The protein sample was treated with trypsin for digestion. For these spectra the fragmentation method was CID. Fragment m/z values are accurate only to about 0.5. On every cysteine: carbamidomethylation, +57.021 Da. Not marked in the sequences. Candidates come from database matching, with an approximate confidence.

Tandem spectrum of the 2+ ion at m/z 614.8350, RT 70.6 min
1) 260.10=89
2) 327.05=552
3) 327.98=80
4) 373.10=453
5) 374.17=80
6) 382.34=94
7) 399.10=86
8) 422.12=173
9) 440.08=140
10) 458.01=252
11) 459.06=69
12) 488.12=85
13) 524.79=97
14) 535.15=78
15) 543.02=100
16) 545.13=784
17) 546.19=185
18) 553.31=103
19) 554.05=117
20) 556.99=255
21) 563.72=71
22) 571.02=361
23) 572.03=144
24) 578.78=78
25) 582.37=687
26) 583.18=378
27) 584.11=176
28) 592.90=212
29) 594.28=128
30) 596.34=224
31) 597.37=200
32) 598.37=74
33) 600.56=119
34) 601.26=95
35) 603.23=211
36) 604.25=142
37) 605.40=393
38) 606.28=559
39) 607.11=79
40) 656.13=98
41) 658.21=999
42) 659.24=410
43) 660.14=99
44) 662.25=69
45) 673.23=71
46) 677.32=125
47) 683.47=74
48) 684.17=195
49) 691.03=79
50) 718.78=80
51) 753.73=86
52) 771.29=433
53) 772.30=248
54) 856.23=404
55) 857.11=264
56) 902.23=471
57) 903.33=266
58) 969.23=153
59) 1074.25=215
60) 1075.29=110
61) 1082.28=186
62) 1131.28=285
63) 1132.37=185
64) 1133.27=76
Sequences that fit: {"PGGDMILGDLLK": "almost certain, 99%"}
Modifications: none | Elemental formula: C54H93N13O17S | Calculated mass: 1227.6533 Da | Precursor error: +1.7 ppm | Bonds covered: 9 of 11 | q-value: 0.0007
What each peak is:
- 658.21: y6+
- 545.13: y5+
- 327.05: b4+
- 902.23: y8+
- 373.10: y3+
- 771.29: y7+
- 659.24: y6+ 13C
- 856.23: b9+
- 605.40: precursor-H2O++
- 571.02: b6+
- 1131.28: y11+
- 903.33: y8+ 13C
- 857.11: b9+ 13C
- 458.01: b5+
- 772.30: y7+ 13C
- 684.17: b7+
- 1082.28: b11+
- 546.19: y5+ 13C
- 1132.37: y11+ 13C
- 969.23: b10+
- 572.03: b6+ 13C
- 656.13: a7+
- 260.10: y2+
- 488.12: y4+
- 374.17: y3+ 13C
- 459.06: b5+ 13C